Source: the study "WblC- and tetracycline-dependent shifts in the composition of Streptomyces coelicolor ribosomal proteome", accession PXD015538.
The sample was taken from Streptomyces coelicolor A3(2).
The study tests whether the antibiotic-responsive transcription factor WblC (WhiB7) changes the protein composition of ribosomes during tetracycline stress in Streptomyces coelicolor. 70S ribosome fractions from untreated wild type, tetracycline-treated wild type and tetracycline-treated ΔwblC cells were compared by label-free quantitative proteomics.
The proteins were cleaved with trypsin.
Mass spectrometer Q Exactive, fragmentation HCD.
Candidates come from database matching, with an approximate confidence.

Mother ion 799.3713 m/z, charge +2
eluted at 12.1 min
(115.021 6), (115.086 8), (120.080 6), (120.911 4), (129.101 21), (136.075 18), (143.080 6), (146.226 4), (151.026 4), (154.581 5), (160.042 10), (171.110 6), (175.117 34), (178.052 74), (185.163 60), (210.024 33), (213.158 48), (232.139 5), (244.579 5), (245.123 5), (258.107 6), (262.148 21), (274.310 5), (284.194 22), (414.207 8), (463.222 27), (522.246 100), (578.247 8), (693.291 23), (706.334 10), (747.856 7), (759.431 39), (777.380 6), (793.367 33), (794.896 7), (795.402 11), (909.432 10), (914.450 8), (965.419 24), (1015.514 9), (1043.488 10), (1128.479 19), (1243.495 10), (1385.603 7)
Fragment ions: 175.12 [y1]; 262.15 [y2]; 463.22 [y4]; 578.25 [y5]; 706.33 [y6]; 793.37 [y7]; 965.42 [y9]; 1128.48 [y10]; 1243.50 [y11]; 693.29 [y13^2+]; 213.16 [b2]; 284.19 [b3]; 245.12 [y2-17]; 185.16 [a2]; 115.09 [internal AA-28]; 143.08 [internal AA]; 171.11 [internal VA]; 258.11 [internal AAD]; 136.08 [Imm-Y]
Top hit: LVAADYGDSKDNSSR
P(correct): 0.99
Modifications: none
Elemental formula: C65H104N20O27
Mass error: -6.2 ppm
Matched intensity: 49%
Precursor neutral mass: 1596.728 Da